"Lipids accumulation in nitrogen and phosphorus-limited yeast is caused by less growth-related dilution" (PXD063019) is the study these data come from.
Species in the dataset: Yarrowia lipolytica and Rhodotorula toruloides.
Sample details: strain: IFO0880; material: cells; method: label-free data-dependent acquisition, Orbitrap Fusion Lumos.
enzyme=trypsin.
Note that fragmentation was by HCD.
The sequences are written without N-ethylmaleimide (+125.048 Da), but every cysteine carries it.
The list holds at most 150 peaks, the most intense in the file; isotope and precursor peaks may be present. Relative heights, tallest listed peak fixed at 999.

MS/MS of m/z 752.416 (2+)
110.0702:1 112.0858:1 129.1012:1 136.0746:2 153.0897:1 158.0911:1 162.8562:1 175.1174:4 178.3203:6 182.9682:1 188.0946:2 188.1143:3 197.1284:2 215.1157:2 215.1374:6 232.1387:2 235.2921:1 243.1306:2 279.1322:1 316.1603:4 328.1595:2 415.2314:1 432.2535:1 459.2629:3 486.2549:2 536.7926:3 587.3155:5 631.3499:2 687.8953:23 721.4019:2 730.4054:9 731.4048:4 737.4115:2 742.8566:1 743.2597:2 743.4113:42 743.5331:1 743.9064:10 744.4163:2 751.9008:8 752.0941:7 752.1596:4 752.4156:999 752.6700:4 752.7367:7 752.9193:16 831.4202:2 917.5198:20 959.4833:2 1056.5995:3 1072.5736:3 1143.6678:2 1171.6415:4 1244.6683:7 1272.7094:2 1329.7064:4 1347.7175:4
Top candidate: EISTRPFQLVTGR
Reliability: high
Chemical formula: C66H110N20O20; Order taken from the database: S3-R5, P6-F7
Peak labels: Imm-R-17 (112.0858), y1-17 (158.0911), y1 (175.1174), y2-17 (215.1157), a2 (215.1374), y2 (232.1387), b2 (243.1306), y3-17 (316.1603), y4-17 (415.2314), y4 (432.2535), y8^2+ (459.2629), b9^2+ (536.7926), b5 (587.3155), y11^2+ (631.3499), y12^2+ (687.8953), precursor-18^2+ (743.4113), precursor-18^2+ iso1 (743.9064), precursor^2+ (752.4156), precursor^2+ iso1 (752.9193), b7 (831.4202), y8 (917.5198), b8 (959.4833), y9-17 (1056.5995), b9 (1072.5736), b10 (1171.6415), y11-17 (1244.6683), b11 (1272.7094), b12 (1329.7064)